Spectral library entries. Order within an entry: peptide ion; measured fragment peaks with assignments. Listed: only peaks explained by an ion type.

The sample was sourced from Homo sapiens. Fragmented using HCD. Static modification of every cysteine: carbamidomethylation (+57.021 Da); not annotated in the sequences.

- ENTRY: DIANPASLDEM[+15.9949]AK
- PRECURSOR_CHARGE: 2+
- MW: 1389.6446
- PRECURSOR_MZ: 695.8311
129.10  3 y1-H2O / 147.11  3 y1 / 185.13  3 int(IA) / 186.09  5 int(AN)
201.12  95 a2 / 212.10  4 int(NP) / 229.12  68 b2 / 300.16  24 b3
457.24  6 y9-CH4SO++ / 489.23  38 y9++ / 494.23  21 y4 / 609.25  19 y5
722.34  17 y6 / 809.37  22 y7 / 880.41  17 y8 / 913.46  38 y9-CH4SO
977.46  100 y9 / 1091.50  22 y10
Confidence in the match: 99%

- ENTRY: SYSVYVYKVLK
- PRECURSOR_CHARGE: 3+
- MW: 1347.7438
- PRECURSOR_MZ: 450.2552
129.10  27 y1-H2O / 130.09  9 y1-NH3 / 136.08  69 Y immonium / 147.11  11 y1
159.11  48 int(SV-CO) / 187.11  13 int(SV) / 223.11  100 a2 / 235.14  13 int(VY-CO)
251.10  8 b2 / 260.20  5 y2 / 263.14  7 int(VY) / 292.17  5 int(YK)
350.17  8 int(YSV) / 456.78  16 y7++ / 549.83  5 y9++ / 550.34  5 y9++ isotope
650.42  16 y5 / 749.49  9 y6 / 912.56  21 y7
Confidence in the match: 99%

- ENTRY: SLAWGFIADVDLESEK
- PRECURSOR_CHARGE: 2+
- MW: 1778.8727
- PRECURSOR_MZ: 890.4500
120.08  29 F immonium / 159.09  74 W immonium / 173.13  47 a2 / 201.12  70 b2
230.13  11 int(AW-CO) / 258.12  23 int(AW) / 272.16  29 b3 / 315.15  9 int(AWG)
363.19  24 y3 / 391.18  12 int(WGF) / 430.25  12 a4 / 458.24  11 b4
497.25  13 b5-H2O / 605.31  13 y5 / 644.33  12 b6-H2O / 720.34  32 y6
819.42  49 y7 / 934.45  52 y8 / 1005.48  100 y9 / 1118.55  62 y10
1265.63  24 y11 / 1322.66  89 y12
Confidence in the match: 99%

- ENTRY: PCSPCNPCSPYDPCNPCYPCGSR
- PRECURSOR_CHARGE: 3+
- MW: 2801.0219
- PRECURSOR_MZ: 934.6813
133.04  7 C(cam) immonium / 136.08  13 Y immonium / 175.12  7 y1 / 230.10  22 a2
258.09  50 b2 / 319.17  8 y3 / 345.12  29 b3 / 372.13  47 int(PCN)
376.15  32 int(PYD) / 459.16  11 int(SPCN) / 463.18  13 int(SPYD) / 498.70  32 y8++
576.26  90 y5 / 602.20  13 b5 / 684.27  28 y11++ / 699.22  13 b6-NH3
716.25  55 b6 / 720.27  28 int(PCSPYD) / 739.32  30 y6 / 871.84  8 y14++
899.35  16 y7 / 973.33  9 b8 / 996.40  100 y8 / 1043.35  9 b9-NH3
1060.36  15 b9 / 1110.44  24 y9 / 1367.53  35 y11 / 1435.52  11 b12
Confidence in the match: 99%